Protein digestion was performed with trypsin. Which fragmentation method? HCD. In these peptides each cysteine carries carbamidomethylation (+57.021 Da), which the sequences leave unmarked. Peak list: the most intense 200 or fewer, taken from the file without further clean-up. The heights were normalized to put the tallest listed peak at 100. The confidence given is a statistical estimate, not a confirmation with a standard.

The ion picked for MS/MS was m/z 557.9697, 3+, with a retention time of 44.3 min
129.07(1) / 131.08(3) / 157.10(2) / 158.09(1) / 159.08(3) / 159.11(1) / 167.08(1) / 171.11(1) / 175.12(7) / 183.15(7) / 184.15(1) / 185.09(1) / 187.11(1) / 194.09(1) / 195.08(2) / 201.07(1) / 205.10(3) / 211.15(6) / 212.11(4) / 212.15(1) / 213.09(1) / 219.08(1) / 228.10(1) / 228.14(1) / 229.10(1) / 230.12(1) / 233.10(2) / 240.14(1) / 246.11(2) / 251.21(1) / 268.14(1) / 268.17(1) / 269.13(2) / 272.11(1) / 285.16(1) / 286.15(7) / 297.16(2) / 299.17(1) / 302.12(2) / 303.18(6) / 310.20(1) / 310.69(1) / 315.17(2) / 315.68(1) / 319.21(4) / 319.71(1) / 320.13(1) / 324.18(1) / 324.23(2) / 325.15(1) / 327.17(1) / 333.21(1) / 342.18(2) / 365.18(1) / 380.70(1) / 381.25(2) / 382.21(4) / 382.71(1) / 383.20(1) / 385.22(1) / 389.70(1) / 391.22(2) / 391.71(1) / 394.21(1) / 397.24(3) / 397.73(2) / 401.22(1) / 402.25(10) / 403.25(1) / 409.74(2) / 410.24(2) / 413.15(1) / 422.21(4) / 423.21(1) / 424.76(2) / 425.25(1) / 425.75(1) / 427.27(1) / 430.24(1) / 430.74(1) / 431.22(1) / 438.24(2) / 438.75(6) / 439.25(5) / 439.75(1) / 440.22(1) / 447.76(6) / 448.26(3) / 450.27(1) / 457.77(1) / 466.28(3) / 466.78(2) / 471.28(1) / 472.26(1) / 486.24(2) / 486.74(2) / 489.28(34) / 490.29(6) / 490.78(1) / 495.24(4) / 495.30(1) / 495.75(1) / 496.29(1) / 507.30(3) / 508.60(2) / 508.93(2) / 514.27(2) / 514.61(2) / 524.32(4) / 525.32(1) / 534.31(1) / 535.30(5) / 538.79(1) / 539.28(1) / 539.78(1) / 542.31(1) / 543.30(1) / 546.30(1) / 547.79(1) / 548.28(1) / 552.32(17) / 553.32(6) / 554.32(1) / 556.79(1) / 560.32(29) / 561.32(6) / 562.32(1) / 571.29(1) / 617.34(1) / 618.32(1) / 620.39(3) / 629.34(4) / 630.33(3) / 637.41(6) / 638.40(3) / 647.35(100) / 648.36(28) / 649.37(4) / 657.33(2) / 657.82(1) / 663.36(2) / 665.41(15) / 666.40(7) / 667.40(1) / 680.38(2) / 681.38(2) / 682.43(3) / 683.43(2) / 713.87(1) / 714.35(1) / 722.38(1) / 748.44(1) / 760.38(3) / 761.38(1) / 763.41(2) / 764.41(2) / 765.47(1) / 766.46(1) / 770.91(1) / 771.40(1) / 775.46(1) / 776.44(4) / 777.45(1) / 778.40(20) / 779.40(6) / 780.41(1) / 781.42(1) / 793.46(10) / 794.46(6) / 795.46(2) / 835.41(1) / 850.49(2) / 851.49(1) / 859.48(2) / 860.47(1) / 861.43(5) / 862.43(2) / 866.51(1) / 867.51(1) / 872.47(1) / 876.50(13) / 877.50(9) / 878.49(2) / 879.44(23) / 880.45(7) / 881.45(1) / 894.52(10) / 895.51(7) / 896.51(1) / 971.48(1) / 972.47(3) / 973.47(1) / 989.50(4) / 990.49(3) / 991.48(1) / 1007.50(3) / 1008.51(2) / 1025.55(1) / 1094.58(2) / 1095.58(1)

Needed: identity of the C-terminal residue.
R, arginine.

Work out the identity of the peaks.
y1 (175.12); y2 (303.18); y3 (402.25); y4 (489.28); y5 (560.32); y6 (647.35); y6 2+ (324.18); y7 (778.40); y7 2+ (389.70); y8 (879.44); y8 2+ (440.22); y9 (1007.50); b2 (211.15); b3 (324.23); b4 (381.25); b6 (552.32); b7 (665.41); b8 (793.46); b9 (894.52); b10 (1025.55); y1-NH3 (158.09); y2-NH3 (286.15); y3-NH3 (385.22); y4-H2O (471.28); y4-NH3 (472.26); y5-H2O (542.31); y5-NH3 (543.30); y6-H2O (629.34); y6-NH3 (630.33); y6-H2O 2+ (315.17); y7-H2O (760.38); y7-H2O 2+ (380.70); y8-H2O (861.43); y8-H2O 2+ (431.22); y9-H2O (989.50); y14-H2O 2+ (722.38); y15-H2O 2+ (770.91); y15-NH3 2+ (771.40); b6-H2O (534.31); b6-NH3 (535.30); b8-H2O (775.46); b8-NH3 (776.44); b9-H2O (876.50); b11-H2O (1094.58); a2 (183.15); a6 (524.32); a7 (637.41); a8 (765.47); a9 (866.51); internal SA-CO (131.08); internal SA (159.08); internal SV-CO (159.11); internal LG (171.11); internal SV (187.11); internal MS-H2O (201.07); internal TM-CO (205.10); internal QT-H2O (212.11); internal MS (219.08); internal SAS-H2O (228.10); internal VQ (228.14); internal GNG (229.10); internal QT (230.12); internal TM (233.10); internal SAS (246.11); internal PLG (268.17); internal LGN (285.16); internal GIQ (299.17); internal TMS-H2O (302.12); internal TMS (320.13); internal LGNG (342.18); internal PLGN (382.21); a2 M+1 (184.15); b2 M+1 (212.15); y6-H2O 2+ M+1 (315.68); y3 M+1 (403.25); y4 M+1 (490.29); y5 M+1 (561.32); y5 M+2 (562.32); y6 M+1 (648.36); b7 M+1 (666.40); y7-H2O M+1 (761.38); b8-NH3 M+1 (777.45); y7 M+1 (779.40); y7 M+2 (780.41); y8 M+1 (880.45); y8 M+2 (881.45); y9-H2O M+1 (990.49); y9 M+1 (1008.51); b11-H2O M+1 (1095.58)

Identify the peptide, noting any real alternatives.
LPLGNGIQTMSASVQR [99%]

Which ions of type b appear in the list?
b2, b3, b4, b6, b7, b8, b9 and b10.

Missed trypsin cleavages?
It has none.

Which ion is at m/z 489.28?
m/z: 489.28 | Ion: y4 | Description: the last 4 residues (SVQR), charge 1+